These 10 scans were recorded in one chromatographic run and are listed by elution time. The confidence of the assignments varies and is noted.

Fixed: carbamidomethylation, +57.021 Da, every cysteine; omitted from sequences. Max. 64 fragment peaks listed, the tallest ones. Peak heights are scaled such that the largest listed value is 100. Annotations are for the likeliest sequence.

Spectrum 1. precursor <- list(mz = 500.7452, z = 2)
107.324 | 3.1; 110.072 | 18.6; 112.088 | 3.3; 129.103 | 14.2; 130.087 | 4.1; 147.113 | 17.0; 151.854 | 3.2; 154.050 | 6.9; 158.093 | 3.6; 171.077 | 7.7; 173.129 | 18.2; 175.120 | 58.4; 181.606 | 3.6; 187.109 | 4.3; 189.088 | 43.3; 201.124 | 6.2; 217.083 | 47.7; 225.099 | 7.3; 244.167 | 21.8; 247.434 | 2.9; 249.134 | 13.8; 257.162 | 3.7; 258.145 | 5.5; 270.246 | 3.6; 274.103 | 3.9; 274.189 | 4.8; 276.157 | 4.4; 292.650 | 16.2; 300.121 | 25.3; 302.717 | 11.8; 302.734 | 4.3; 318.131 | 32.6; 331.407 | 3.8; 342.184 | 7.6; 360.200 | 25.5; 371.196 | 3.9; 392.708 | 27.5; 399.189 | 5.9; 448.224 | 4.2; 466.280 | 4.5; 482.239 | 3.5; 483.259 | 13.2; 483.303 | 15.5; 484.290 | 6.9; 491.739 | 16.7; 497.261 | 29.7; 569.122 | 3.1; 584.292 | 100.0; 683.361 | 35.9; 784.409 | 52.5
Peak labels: 175.120 = y1 +R, 360.200 = y4 +GGA, 497.261 = y5 +H, 249.134 = y5^2, 584.292 = y6 +S, 292.650 = y6^2, 683.361 = y7 +V, 342.184 = y7^2, 784.409 = y8 +T, 392.708 = y8^2, 217.083 = b2 +SQ[Deamidated], 318.131 = b3 +T, 158.093 = y1-NH3, 448.224 = y9-H2O^2, 300.121 = b3-H2O, 399.189 = b4-H2O, 189.088 = a2, 491.739 = precursor-H2O^2, 173.129 = int. TV-CO, 187.109 = int. VS, 201.124 = int. TV, 225.099 = int. SH, 110.072 = H immonium, 112.088 = R-NH3 immonium
Rank 1: SQ[Deamidated]TVSHGGAR
Reliability: 99%
Modifications: deamidation on Q2
Order not fixed by the main ion series: S1-Q2, G7-A9

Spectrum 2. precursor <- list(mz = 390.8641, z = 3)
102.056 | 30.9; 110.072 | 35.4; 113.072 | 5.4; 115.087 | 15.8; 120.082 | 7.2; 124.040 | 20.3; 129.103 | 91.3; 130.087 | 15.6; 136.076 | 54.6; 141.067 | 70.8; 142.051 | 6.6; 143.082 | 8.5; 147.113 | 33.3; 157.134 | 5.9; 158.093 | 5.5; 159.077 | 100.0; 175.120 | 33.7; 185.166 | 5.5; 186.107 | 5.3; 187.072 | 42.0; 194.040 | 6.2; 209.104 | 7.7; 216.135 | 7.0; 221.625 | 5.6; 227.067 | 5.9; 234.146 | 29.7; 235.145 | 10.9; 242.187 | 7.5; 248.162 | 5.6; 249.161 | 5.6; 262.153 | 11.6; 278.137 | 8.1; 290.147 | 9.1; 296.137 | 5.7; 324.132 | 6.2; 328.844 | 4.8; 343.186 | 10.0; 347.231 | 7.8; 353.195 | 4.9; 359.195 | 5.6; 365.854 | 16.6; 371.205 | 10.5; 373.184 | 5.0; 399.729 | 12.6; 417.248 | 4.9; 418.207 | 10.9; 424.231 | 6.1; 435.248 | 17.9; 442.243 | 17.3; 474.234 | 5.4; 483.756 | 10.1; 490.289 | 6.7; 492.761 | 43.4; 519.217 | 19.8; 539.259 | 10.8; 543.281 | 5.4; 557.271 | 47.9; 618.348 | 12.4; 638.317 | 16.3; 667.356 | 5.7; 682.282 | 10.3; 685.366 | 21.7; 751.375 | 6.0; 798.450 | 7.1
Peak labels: 147.113 = y1 +K, 234.146 = y2 +S, 371.205 = y3 +H, 186.107 = y3^2, 442.243 = y4 +A, 221.625 = y4^2, 557.271 = y5 +D, 685.366 = y6 +K, 343.186 = y6^2, 798.450 = y7 +L, 399.729 = y7^2, 435.248 = y8^2 +A, 492.761 = y9^2 +N[Deamidated], 328.844 = y9^3, 187.072 = b2 +GE, 129.103 = y1-H2O, 130.087 = y1-NH3, 216.135 = y2-H2O, 353.195 = y3-H2O, 424.231 = y4-H2O, 539.259 = y5-H2O, 667.356 = y6-H2O, 483.756 = y9-H2O^2, 159.077 = a2, 209.104 = int. AH, 242.187 = int. LK, 296.137 = int. AHS, 324.132 = int. DAH, 102.056 = E immonium, 110.072 = H immonium
Rank 1: GEN[Deamidated]ALKDAHSK
Reliability: 99%
Modifications: deamidation on N3
Order not fixed by the main ion series: G1-E2

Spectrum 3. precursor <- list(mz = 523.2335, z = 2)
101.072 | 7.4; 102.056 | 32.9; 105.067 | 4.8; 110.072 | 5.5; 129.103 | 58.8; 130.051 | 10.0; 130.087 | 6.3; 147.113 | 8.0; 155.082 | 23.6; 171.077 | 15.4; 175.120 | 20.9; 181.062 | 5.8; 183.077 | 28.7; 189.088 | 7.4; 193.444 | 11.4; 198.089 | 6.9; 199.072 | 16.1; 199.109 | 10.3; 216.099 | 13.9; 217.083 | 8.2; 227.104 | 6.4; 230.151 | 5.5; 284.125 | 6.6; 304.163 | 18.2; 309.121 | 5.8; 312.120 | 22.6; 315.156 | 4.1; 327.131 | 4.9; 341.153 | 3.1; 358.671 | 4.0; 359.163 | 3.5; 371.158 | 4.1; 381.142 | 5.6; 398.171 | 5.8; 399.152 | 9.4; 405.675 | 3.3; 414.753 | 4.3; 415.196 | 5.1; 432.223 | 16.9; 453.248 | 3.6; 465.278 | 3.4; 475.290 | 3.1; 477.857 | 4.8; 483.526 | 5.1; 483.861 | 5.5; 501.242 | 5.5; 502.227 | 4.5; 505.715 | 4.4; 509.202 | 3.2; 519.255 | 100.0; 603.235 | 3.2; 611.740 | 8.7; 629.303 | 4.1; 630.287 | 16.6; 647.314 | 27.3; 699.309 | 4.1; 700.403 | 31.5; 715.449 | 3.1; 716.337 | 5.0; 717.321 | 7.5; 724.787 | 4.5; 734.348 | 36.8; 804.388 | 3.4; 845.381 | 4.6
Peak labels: 175.120 = y1 +R, 304.163 = y2 +E, 432.223 = y3 +Q, 519.255 = y4 +S, 647.314 = y5 +Q, 734.348 = y6 +S, 183.077 = b2 +[Gln->pyro-Glu]-QA, 312.120 = b3 +E, 399.152 = b4 +S, 415.196 = y3-NH3, 501.242 = y4-H2O, 502.227 = y4-NH3, 629.303 = y5-H2O, 630.287 = y5-NH3, 315.156 = y5-H2O^2, 716.337 = y6-H2O, 717.321 = y6-NH3, 358.671 = y6-H2O^2, 359.163 = y6-NH3^2, 845.381 = y7-H2O, 381.142 = b4-H2O, 509.202 = b5-H2O, 155.082 = a2, 284.125 = a3, 371.158 = a4, 189.088 = int. ES-CO, 198.089 = int. SQ-H2O, 199.072 = int. ES-H2O, 216.099 = int. SQ, 217.083 = int. ES, 101.072 = Q immonium, 102.056 = E immonium
Rank 1: [Gln->pyro-Glu]-QAESQSQER
Reliability: 99%
Modifications: cyclisation to pyroglutamate on the N-terminus
Order not fixed by the main ion series: Q1-A2

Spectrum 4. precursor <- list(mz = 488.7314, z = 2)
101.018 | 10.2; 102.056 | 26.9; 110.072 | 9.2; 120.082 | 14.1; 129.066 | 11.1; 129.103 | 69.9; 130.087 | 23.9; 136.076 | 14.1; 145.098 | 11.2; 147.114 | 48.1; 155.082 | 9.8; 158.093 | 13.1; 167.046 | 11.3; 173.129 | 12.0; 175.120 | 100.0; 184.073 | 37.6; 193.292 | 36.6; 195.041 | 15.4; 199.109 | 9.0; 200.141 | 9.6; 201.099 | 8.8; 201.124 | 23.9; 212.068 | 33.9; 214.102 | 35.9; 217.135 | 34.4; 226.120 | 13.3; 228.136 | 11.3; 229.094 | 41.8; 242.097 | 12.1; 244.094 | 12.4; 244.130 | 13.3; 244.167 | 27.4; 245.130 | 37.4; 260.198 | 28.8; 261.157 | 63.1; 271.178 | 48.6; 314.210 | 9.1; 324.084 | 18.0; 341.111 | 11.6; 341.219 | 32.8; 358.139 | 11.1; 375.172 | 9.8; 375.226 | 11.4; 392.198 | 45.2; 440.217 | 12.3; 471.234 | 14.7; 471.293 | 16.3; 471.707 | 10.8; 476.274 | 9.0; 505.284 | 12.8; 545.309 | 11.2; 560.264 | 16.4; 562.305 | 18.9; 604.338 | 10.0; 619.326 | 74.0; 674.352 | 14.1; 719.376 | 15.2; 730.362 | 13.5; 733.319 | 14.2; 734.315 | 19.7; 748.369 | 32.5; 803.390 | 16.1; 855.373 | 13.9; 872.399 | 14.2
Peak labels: 147.114 = y1 +K, 261.157 = y2 +N, 392.198 = y3 +M, 505.284 = y4 +I, 562.305 = y5 +G, 619.326 = y6 +G, 748.369 = y7 +E, 229.094 = b2 +NN, 358.139 = b3 +E, 129.103 = y1-H2O, 130.087 = y1-NH3, 244.130 = y2-NH3, 375.172 = y3-NH3, 730.362 = y7-H2O, 212.068 = b2-NH3, 341.111 = b3-NH3, 201.099 = a2, 228.136 = int. GGI, 244.094 = int. EGG, 102.056 = E immonium
Rank 1: NNEGGIMNK
Reliability: 99%
Modifications: none
Order not fixed by the main ion series: none

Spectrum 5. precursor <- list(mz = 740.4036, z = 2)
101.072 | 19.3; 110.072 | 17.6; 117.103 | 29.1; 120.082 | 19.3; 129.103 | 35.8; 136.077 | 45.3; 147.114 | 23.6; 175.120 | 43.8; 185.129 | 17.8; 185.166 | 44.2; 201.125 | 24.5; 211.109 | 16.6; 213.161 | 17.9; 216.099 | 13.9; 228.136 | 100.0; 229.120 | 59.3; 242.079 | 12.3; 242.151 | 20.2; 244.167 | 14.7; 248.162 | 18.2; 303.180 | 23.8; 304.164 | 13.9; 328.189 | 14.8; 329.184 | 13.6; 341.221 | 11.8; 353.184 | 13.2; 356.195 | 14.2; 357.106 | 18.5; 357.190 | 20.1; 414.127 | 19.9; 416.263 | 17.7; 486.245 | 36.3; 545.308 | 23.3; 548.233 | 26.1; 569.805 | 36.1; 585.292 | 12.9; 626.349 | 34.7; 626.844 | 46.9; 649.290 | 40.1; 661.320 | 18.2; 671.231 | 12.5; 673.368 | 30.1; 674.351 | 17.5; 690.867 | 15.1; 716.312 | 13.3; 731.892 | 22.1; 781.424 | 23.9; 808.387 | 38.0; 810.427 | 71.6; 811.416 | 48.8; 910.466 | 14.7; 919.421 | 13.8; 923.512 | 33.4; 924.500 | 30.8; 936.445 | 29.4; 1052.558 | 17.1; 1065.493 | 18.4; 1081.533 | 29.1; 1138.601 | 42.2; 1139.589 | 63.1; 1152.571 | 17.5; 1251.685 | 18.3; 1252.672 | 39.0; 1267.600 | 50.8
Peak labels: 175.120 = y1 +R, 303.180 = y2 +Q, 416.263 = y3 +I, 545.308 = y4 +E, 673.368 = y5 +Q, 810.427 = y6 +H, 923.512 = y7 +L, 1052.558 = y8 +Q[Deamidated], 1139.589 = y9 +S, 1252.672 = y10 +I, 626.844 = y10^2, 690.867 = y11^2 +Q, 228.136 = b2 +VQ, 341.221 = b3 +I, 211.109 = b2-NH3, 731.892 = precursor-NH3^2, 329.184 = int. QIS, 101.072 = Q immonium, 110.072 = H immonium
Rank 1: VQISQ[Deamidated]LHQEIQR
Reliability: 85%
Alternatives: VQISQLHQ[Deamidated]EIQR, probability 15%
The fragments leave the site open.
Modifications: deamidation on Q5
Order not fixed by the main ion series: none

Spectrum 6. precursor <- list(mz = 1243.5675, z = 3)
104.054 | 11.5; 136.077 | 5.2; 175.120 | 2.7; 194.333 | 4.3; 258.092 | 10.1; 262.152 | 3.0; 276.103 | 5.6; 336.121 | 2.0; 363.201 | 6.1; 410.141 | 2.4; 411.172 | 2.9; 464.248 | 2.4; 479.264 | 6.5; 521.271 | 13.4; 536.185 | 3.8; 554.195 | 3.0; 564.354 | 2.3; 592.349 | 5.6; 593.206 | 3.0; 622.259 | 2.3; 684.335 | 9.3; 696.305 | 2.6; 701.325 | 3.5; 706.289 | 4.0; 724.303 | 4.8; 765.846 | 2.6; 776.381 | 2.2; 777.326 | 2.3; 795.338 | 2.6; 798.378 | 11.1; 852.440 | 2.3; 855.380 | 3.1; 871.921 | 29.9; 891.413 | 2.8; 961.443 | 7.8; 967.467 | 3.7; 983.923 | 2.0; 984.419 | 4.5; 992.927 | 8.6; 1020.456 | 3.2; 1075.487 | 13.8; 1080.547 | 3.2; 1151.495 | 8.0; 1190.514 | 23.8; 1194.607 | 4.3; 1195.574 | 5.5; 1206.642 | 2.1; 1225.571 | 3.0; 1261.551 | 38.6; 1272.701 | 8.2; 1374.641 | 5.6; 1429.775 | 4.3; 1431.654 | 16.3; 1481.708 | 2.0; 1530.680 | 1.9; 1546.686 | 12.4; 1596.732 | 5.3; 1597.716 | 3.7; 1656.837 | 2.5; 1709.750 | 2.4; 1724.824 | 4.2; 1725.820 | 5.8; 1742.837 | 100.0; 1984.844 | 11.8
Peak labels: 175.120 = y1 +R, 262.152 = y2 +S, 363.201 = y3 +T, 464.248 = y4 +T, 521.271 = y5 +G, 684.335 = y6 +Y, 798.378 = y7 +N, 961.443 = y8 +Y, 1075.487 = y9 +N, 1190.514 = y10 +D, 1261.551 = y11 +A, 1374.641 = y12 +L, 1431.654 = y13 +G, 1546.686 = y14 +D, 1709.750 = y15 +Y, 855.380 = y15^2, 1984.844 = y18 +GSM, 992.927 = y18^2, 983.923 = y18-H2O^2, 984.419 = y18-NH3^2, 1225.571 = b23-H2O^2, 258.092 = int. GSM-H2O, 276.103 = int. GSM, 336.121 = int. YDG, 410.141 = int. MYD, 104.054 = M immonium, 136.077 = Y immonium
Rank 1: QKSKSSQSSTLSHSN[Deamidated]RGSMYDGLADNYNYGTTSR
Reliability: 25%
Alternatives: QKSKSSQ[Deamidated]SSTLSHSNRGSMYDGLADNYNYGTTSR, probability 25%; Q[Deamidated]KSKSSQSSTLSHSNRGSMYDGLADNYNYGTTSR, probability 25%; QKSKSSQSSTLSHSNRGSMYDGLADNYNYGTTSR as its M+1 isotope, probability 15%

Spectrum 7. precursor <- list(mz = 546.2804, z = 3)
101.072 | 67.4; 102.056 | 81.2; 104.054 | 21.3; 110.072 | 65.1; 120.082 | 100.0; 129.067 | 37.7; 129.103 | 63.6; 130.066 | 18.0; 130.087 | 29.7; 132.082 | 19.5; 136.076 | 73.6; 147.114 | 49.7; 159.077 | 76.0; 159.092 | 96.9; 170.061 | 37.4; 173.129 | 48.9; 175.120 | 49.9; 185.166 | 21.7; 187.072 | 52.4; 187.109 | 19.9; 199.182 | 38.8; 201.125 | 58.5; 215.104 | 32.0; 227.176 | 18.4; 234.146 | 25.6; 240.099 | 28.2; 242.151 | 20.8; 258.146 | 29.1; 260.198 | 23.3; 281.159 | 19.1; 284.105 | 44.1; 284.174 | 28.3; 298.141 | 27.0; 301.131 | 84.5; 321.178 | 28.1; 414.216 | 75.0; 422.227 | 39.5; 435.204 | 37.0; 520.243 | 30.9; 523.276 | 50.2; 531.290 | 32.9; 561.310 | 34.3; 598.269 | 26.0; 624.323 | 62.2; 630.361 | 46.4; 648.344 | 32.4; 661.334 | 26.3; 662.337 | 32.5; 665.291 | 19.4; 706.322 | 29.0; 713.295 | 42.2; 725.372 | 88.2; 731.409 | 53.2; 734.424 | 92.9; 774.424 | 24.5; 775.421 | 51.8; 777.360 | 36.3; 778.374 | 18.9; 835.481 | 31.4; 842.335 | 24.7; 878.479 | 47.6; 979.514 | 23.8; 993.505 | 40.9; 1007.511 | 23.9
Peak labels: 147.114 = y1 +K, 234.146 = y2 +S, 321.178 = y3 +S, 422.227 = y4 +T, 523.276 = y5 +T, 624.323 = y6 +T, 725.372 = y7 +T, 301.131 = b2 +WN, 414.216 = b3 +L, 129.103 = y1-H2O, 130.087 = y1-NH3, 284.105 = b2-NH3, 101.072 = Q immonium, 159.092 = W immonium
Rank 1: WNLLQQ[Deamidated]QTTTTSSK
Reliability: 45%
Alternatives: WNLLQ[Deamidated]QQTTTTSSK, probability 40%; WNLLQQQ[Deamidated]TTTTSSK, probability 15%
The fragments leave the site open.

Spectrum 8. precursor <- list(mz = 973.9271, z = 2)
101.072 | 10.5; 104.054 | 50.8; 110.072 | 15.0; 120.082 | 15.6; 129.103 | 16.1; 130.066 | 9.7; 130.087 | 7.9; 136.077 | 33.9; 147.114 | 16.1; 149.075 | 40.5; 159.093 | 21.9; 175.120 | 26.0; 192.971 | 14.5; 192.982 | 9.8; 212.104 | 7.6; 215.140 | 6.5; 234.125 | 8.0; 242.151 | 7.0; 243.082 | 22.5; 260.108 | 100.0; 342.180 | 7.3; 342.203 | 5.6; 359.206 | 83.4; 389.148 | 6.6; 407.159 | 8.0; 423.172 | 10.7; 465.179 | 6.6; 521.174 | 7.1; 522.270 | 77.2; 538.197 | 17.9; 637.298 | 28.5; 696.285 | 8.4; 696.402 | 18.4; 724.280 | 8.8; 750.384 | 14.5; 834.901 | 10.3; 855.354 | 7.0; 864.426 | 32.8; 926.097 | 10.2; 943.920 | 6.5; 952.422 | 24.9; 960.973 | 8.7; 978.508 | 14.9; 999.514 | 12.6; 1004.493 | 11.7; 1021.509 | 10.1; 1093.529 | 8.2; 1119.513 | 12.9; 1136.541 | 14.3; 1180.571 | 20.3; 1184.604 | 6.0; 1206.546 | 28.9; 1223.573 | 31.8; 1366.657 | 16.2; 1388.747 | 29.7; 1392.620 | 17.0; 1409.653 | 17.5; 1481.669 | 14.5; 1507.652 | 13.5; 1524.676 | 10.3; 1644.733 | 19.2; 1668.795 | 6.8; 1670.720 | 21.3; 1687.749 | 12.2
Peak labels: 175.120 = y1 +R, 359.206 = y3 +PS, 522.270 = y4 +Y, 637.298 = y5 +D, 750.384 = y6 +L, 864.426 = y7 +N, 1021.509 = y8 +R[Deamidated], 1136.541 = y9 +D, 1223.573 = y10 +S, 1409.653 = y11 +W, 1524.676 = y12 +D, 1687.749 = y13 +Y, 260.108 = b2 +MQ, 423.172 = b3 +Y, 538.197 = b4 +D, 724.280 = b5 +W, 342.180 = y3-NH3, 1004.493 = y8-NH3, 1119.513 = y9-NH3, 1206.546 = y10-NH3, 1392.620 = y11-NH3, 1507.652 = y12-NH3, 1670.720 = y13-NH3, 243.082 = b2-NH3, 521.174 = b4-NH3, 696.285 = a5, 389.148 = int. DWS, 407.159 = int. QYD, 465.179 = int. YDW, 101.072 = Q immonium, 104.054 = M immonium, 136.077 = Y immonium, 159.093 = W immonium
Rank 1: MQYDWSDR[Deamidated]NLDYPSR
Reliability: 55%
Alternatives: MQYDWSDRN[Deamidated]LDYPSR, probability 45%
The fragments leave the site open.

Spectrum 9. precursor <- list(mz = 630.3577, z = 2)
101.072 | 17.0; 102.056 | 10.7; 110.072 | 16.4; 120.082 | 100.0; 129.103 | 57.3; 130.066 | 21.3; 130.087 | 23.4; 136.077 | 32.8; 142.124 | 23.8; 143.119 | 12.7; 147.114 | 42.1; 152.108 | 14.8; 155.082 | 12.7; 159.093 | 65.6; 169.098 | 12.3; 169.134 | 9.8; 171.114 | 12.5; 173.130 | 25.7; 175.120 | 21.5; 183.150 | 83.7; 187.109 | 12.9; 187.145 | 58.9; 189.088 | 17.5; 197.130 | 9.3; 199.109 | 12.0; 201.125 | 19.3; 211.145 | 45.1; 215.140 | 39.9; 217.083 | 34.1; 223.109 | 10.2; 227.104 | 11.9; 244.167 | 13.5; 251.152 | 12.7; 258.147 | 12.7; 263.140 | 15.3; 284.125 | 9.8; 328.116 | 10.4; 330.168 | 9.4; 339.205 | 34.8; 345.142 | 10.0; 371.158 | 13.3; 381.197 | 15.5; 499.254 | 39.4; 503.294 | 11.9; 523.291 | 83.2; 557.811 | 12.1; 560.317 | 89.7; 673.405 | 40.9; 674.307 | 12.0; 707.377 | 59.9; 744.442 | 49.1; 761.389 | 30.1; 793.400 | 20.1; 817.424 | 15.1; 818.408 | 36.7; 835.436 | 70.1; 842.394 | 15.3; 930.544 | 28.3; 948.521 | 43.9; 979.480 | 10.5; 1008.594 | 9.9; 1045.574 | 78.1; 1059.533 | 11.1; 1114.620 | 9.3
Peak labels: 147.114 = y1 +K, 707.377 = y6, 835.436 = y7 +Q, 948.521 = y8 +L, 1045.574 = y9 +P, 523.291 = y9^2, 215.140 = b2 +LT, 129.103 = y1-H2O, 130.087 = y1-NH3, 258.147 = y2-H2O, 818.408 = y7-NH3, 197.130 = b2-H2O, 187.145 = a2, 339.205 = int. PLQ, 101.072 = Q immonium, 120.082 = F immonium
Rank 1: LTPLQFGNLQ[Deamidated]K
Reliability: 60%
Alternatives: LTPLQFGN[Deamidated]LQK, probability 35%
The fragments leave the site open.

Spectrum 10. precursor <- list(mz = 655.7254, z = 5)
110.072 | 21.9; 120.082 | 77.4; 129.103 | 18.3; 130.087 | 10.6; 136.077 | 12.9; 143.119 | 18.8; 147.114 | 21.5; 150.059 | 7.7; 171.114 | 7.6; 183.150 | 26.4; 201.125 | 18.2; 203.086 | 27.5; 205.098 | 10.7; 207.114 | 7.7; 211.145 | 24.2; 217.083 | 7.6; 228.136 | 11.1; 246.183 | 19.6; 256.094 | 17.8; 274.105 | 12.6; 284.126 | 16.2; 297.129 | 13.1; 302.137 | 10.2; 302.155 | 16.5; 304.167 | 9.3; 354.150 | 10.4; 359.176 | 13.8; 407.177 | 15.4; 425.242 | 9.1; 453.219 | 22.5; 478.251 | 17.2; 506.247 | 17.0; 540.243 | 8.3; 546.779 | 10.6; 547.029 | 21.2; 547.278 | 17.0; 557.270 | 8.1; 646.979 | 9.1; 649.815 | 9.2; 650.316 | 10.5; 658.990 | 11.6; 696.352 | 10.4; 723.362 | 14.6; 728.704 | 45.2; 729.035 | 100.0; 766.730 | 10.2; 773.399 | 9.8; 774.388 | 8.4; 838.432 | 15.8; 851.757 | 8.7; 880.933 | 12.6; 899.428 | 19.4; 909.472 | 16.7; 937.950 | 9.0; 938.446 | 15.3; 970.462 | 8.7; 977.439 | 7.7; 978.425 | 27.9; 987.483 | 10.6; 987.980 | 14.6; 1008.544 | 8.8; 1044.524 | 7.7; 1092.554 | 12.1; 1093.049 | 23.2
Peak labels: 147.114 = y1 +K, 246.183 = y2 +V, 773.399 = y6, 880.933 = y14^2, 938.446 = y15^2 +D, 987.980 = y16^2 +V, 658.990 = y16^3, 1044.524 = y17^2 +L, 1093.049 = y18^2 +P, 729.035 = y18^3, 766.730 = y19^3 +L, 228.136 = b2 +LN, 557.270 = b5 +NQS, 977.439 = b9, 129.103 = y1-H2O, 130.087 = y1-NH3, 453.219 = b4-NH3, 540.243 = b5-NH3, 256.094 = int. GTD-H2O, 274.105 = int. GTD, 425.242 = int. PLVD, 110.072 = H immonium, 120.082 = F immonium
Rank 1: LNNQSFGTDLPLVDHQVEEHN[Deamidated]IFHNEVK
Reliability: 30%
Alternatives: LNNQSFGTDLPLVDHQ[Deamidated]VEEHNIFHNEVK, probability 30%; LNNQSFGTDLPLVDHQVEEHNIFHN[Deamidated]EVK, probability 15%; something else, probability 25%
The fragments leave the site open.

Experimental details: The sample comes from Homo sapiens. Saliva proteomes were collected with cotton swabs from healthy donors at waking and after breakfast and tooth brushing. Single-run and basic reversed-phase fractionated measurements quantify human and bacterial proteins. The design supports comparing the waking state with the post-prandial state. Sample details: material: saliva; clinical group: healthy. Proteins were cut into peptides with trypsin. Fragment ions were generated by HCD.